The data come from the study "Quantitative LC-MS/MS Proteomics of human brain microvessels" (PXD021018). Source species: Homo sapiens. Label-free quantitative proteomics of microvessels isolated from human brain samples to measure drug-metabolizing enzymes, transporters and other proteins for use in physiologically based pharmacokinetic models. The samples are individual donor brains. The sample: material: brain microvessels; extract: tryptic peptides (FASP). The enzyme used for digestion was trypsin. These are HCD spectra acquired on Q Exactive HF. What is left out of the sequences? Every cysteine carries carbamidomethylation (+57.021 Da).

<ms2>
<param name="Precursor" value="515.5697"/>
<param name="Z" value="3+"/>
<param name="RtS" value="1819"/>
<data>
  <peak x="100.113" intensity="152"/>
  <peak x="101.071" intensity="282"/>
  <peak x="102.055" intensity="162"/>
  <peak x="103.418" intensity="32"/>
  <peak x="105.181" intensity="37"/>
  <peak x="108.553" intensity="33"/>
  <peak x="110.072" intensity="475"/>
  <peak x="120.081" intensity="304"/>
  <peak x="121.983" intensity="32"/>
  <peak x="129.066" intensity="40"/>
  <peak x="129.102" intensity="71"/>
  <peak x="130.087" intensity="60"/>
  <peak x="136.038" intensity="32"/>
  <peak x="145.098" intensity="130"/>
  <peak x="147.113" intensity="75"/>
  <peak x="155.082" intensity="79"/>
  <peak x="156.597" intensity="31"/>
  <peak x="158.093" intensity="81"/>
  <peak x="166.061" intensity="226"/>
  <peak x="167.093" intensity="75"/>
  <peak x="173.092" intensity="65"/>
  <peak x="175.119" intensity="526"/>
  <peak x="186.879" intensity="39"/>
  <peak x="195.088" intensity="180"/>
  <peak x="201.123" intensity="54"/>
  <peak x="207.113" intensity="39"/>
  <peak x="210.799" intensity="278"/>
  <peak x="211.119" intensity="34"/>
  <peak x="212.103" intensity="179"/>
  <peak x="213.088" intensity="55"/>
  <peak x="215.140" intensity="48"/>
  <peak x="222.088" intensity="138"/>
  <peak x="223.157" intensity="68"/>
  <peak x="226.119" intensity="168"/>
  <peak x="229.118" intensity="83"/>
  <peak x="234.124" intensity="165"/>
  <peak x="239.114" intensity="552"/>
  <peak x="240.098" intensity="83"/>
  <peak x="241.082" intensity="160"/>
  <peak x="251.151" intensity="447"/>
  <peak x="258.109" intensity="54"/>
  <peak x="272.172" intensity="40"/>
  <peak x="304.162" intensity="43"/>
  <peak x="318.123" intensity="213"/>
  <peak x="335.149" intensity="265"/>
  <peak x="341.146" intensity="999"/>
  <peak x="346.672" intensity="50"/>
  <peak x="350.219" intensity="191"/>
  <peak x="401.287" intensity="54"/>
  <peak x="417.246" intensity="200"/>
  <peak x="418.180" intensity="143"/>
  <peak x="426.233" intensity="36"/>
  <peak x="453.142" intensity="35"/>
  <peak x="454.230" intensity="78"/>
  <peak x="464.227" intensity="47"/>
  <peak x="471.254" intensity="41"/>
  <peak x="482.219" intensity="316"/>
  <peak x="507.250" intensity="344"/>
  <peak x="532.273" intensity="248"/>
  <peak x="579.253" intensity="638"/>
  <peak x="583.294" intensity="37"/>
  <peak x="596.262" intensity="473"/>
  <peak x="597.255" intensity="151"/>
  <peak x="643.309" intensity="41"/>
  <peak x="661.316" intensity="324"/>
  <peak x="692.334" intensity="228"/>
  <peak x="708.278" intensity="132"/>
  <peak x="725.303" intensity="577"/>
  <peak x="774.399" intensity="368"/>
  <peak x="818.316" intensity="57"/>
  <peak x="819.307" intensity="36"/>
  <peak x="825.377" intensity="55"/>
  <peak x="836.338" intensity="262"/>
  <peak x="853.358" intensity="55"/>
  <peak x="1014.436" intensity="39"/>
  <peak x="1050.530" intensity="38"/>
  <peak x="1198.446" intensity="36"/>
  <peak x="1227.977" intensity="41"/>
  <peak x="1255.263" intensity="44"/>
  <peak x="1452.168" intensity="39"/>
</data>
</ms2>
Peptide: THPGADLQENFCR
How sure: 0.99
Next best: none
Backbone bonds with an ion: 9 of 12; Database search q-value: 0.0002; Organism: Homo sapiens; Residues whose order the peaks leave open: T1-H2, P3-A5
What each peak is: 101.071 Imm-Q | 102.055 Imm-E | 110.072 Imm-H | 120.081 Imm-F | 129.066 internal GA | 155.082 internal PG | 158.093 y1-NH3 | 175.119 y1 | 201.123 internal DL-CO | 211.119 a2 | 226.119 internal PGA | 229.118 internal DL | 239.114 b2 | 240.098 internal QE-H2O | 258.109 internal QE | 318.123 y2-NH3 | 335.149 y2 | 341.146 internal PGAD | 346.672 b7²⁺ | 418.180 y6-H2O²⁺ | 454.230 internal PGADL | 464.227 b5 | 482.219 y3 | 579.253 b6 | 596.262 y4 | 692.334 b7 | 708.278 y5-NH3 | 725.303 y5 | 836.338 y6-NH3 | 853.358 y6